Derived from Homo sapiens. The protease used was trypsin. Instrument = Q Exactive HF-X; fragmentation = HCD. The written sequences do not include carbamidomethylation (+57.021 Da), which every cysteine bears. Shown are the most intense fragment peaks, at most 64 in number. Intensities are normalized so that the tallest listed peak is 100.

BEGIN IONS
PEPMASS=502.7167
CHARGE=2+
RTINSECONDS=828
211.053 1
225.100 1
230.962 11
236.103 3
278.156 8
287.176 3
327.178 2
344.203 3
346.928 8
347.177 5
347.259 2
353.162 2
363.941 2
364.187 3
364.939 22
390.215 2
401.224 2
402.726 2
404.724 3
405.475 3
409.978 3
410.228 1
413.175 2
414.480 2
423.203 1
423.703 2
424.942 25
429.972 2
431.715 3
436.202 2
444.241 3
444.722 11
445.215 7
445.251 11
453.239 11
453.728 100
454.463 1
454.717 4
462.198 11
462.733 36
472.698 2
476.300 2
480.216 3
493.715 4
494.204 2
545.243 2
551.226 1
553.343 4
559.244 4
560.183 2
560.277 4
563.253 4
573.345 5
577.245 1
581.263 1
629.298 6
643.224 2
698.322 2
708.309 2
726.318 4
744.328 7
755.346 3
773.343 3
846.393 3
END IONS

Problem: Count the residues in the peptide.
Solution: Length: 7 residues.

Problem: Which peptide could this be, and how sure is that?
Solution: R(+6)DS(ph)DTYR(+6)
Confidence: secure, 99%
Other possibilities: n/a

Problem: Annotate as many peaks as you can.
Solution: [(453.728, "precursor-98^2"), (445.251, "y3"), (278.156, "b2"), (744.328, "y6-98"), (629.298, "y5-98"), (347.177, "b3-98"), (560.277, "y4"), (563.253, "b5-98"), (726.318, "b6-98"), (493.715, "precursor-18^2"), (344.203, "y2"), (327.178, "y2-17"), (494.204, "precursor-17^2"), (560.183, "b4"), (643.224, "b5-18")]

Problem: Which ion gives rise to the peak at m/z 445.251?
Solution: At m/z 445.251: y3, corresponding to the last 3 residues (TYR), charge 1+.

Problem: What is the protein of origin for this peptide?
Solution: Dual specificity protein kinase CLK3 (CLK3, P49761), residues 65 to 71.

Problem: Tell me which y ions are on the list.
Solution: y2, y3 and y4.

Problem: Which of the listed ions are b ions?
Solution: b2 and b4.